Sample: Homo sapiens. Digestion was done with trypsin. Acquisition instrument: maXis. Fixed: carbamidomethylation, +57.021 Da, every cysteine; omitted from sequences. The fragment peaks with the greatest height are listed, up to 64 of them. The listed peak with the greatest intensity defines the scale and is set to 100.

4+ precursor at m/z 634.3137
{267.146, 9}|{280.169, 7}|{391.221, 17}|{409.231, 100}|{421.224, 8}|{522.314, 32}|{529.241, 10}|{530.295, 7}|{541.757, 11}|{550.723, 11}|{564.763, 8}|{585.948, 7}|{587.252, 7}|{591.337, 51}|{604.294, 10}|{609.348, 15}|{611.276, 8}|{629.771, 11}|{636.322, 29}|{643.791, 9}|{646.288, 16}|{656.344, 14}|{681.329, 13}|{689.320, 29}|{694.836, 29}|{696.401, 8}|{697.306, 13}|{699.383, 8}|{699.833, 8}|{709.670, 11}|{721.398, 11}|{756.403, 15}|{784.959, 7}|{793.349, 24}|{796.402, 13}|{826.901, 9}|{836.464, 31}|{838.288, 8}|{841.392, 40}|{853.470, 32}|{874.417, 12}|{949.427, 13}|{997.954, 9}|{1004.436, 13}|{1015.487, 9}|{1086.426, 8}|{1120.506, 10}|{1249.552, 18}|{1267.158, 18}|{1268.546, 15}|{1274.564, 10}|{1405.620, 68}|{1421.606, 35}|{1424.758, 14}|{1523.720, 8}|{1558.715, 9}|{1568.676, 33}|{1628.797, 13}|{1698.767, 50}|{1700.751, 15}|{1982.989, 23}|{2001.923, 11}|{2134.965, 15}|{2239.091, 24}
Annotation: none made
Sequence: unidentified
Neutral mass: 2533.226 Da